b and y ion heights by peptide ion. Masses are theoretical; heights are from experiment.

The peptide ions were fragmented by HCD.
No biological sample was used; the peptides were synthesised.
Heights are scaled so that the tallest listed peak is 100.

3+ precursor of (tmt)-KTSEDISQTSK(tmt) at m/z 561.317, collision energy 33
338.197 10 "b4^2+"; 376.276 30 "y1"; 395.711 29 "b5^2+";
452.253 14 "b6^2+"; 459.313 17 "b2"; 463.308 74 "y2";
495.769 11 "b7^2+"; 546.345 13 "b3"; 564.355 100 "y3";
675.387 32 "b4"; 692.414 30 "y4"; 779.446 47 "y5";
790.414 94 "b5"; 903.498 34 "b6"; 990.531 20 "b7"

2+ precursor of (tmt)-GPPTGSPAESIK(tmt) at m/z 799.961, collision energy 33
287.192 39 "b1"; 376.276 38 "y1"; 384.244 13 "b2";
437.266 2 "y6^2+"; 489.360 11 "y2"; 576.392 26 "y3";
582.345 9 "b4"; 608.343 8 "y10^2+"; 639.366 7 "b5";
656.869 100 "y11^2+"; 705.434 8 "y4"; 726.398 29 "b6";
776.472 4 "y5"; 873.524 38 "y6"; 894.488 6 "b8";
960.556 6 "y7"; 1017.578 14 "y8"; 1023.531 17 "b9";
1110.563 12 "b10"; 1118.625 4 "y9"; 1215.678 12 "y10";
1223.647 10 "b11"; 1312.731 22 "y11"

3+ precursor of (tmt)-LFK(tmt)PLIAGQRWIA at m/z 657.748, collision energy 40
343.254 67 "b1"; 424.294 48 "b3^2+"; 490.323 32 "b2";
529.362 63 "b5^2+"; 585.904 55 "b6^2+"; 621.423 28 "b7^2+";
649.934 27 "b8^2+"; 713.963 33 "b9^2+"; 730.399 22 "y6";
741.461 19 "y11^2+"; 801.437 45 "y7"; 814.996 19 "y12^2+";
914.521 23 "y8"; 1124.657 100 "y10"

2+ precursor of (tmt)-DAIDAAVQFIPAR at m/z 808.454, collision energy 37
175.119 100 "y1"; 246.156 13 "y2"; 343.209 39 "y3";
345.197 53 "b1"; 416.234 40 "b2"; 529.318 29 "b3";
644.345 71 "b4"; 715.382 36 "b5"; 731.420 16 "y6";
786.419 87 "b6"; 830.488 10 "y7"; 885.488 40 "b7";
901.525 14 "y8"; 972.562 67 "y9"; 1013.547 32 "b8";
1087.589 29 "y10"; 1160.615 24 "b9"; 1200.674 11 "y11";
1271.711 23 "y12"

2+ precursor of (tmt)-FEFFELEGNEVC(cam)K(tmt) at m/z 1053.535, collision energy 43
376.276 33 "y1"; 377.239 55 "b1"; 506.281 100 "b2";
536.306 43 "y2"; 635.375 17 "y3"; 653.350 49 "b3";
764.417 6 "y4"; 800.418 25 "b4"; 878.460 3 "y5";
929.461 39 "b5"; 935.482 10 "y6"; 1042.545 8 "b6";
1064.524 4 "y7"; 1171.587 4 "b7"; 1177.608 2 "y8";
1228.609 3 "b8"; 1342.652 2 "b9"; 1471.694 1 "b10"

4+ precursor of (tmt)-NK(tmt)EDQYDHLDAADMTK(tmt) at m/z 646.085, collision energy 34
351.239 1 "b2^2+"; 376.276 17 "y1"; 415.760 2 "b3^2+";
473.274 15 "b4^2+"; 477.323 32 "y2"; 496.921 35 "b8^3+";
534.616 7 "b9^3+"; 537.303 6 "b5^2+"; 572.958 100 "b10^3+";
596.637 33 "b11^3+"; 608.364 24 "y3"; 615.821 2 "y9^2+";
618.835 5 "b6^2+"; 620.316 16 "b12^3+"; 658.658 53 "b13^3+";
676.348 70 "b7^2+"; 702.339 2 "b14^3+"; 723.391 32 "y4";
744.878 18 "b8^2+"; 794.428 14 "y5"; 801.420 2 "b9^2+";
858.933 4 "b10^2+"; 865.465 8 "y6"; 894.452 1 "b11^2+";
980.492 14 "y7"; 987.484 3 "b13^2+"; 1093.576 2 "y8"

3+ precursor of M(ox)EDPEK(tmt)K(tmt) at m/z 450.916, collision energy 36
277.085 5 "b2"; 367.270 11 "y2^2+"; 376.276 11 "y1";
392.112 4 "b3"; 431.792 8 "y3^2+"; 480.318 100 "y4^2+";
537.832 14 "y5^2+"; 602.353 5 "y6^2+"

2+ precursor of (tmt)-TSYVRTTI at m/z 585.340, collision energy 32
132.102 11 "y1"; 233.150 32 "y2"; 331.218 32 "b1";
334.197 7 "y3"; 418.250 21 "b2"; 418.745 100 "b5^2+";
469.269 25 "b6^2+"; 490.298 4 "y4"; 519.793 57 "b7^2+";
581.313 57 "b3"; 589.367 11 "y5"; 680.382 46 "b4";
752.430 11 "y6"; 839.462 32 "y7"

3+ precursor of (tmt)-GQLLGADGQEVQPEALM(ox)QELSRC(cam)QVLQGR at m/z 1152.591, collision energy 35
175.119 21 "y1"; 232.140 10 "y2"; 287.192 16 "b1";
360.199 9 "y3"; 415.250 57 "b2"; 473.283 7 "y4";
508.775 11 "y8^2+"; 528.334 70 "b3"; 572.352 6 "y5";
608.833 19 "y10^2+"; 641.418 76 "b4"; 673.354 4 "y11^2+";
698.440 31 "b5"; 700.410 7 "y6"; 737.383 10 "y12^2+";
769.477 34 "b6"; 860.441 11 "y7"; 884.504 100 "b7";
902.961 7 "y15^2+"; 941.525 13 "b8"; 1016.009 9 "y17^2+";
1016.542 6 "y8"; 1069.584 19 "b9"; 1080.038 4 "y18^2+";
1129.573 6 "y19^2+"; 1198.627 43 "b10"; 1216.658 4 "y10";
1286.634 26 "y22^2+"; 1297.695 34 "b11"; 1298.666 16 "b22^2+";
1408.177 9 "y25^2+"; 1425.754 36 "b12"; 1651.849 6 "b14"

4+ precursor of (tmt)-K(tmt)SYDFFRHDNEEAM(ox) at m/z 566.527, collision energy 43
166.053 100 "y1"; 237.090 21 "y2"; 294.218 11 "b1^2+";
337.734 8 "b2^2+"; 419.265 9 "b3^2+"; 468.268 11 "b7^3+";
476.779 87 "b4^2+"; 513.954 5 "b8^3+"; 550.313 14 "b5^2+";
552.296 57 "b9^3+"; 587.428 4 "b1"; 590.311 27 "b10^3+";
623.847 10 "b6^2+"; 633.325 21 "b11^3+"; 676.339 9 "b12^3+";
701.898 7 "b7^2+"; 827.941 4 "b9^2+"; 884.962 3 "b10^2+";
949.484 2 "b11^2+"; 952.550 4 "b4"

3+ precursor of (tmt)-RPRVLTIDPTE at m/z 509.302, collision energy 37
148.060 11 "y1"; 249.108 6 "y2"; 320.216 1 "b3^2+";
346.161 5 "y3"; 386.271 3 "b1"; 476.816 6 "b6^2+";
533.358 6 "b7^2+"; 590.872 100 "b8^2+"; 639.398 3 "b9^2+"

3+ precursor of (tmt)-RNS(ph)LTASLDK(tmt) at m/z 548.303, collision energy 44
193.639 31 "b1^2+"; 250.661 25 "b2^2+"; 334.160 7 "b3^2+";
376.276 100 "y1"; 386.271 10 "b1"; 491.303 67 "y2";
500.314 6 "b2"; 604.387 22 "y3"; 691.419 25 "y4";
762.456 13 "y5"; 863.504 6 "y6"; 976.588 2 "y7"

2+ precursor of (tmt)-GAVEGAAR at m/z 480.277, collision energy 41
175.119 100 "y1"; 246.156 9 "y2"; 287.192 10 "b1";
358.229 35 "b2"; 374.215 53 "y4"; 457.297 35 "b3";
586.340 23 "b4"; 643.361 76 "b5"; 714.398 31 "b6"

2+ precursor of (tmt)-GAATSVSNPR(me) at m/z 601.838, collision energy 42
189.135 100 "y1"; 286.187 39 "y2"; 287.192 18 "b1";
358.229 43 "b2"; 429.266 50 "b3"; 530.314 38 "b4";
617.346 89 "b5"; 673.363 19 "y6"; 716.414 43 "b6";
803.446 36 "b7"; 845.448 17 "y8"; 917.489 48 "b8"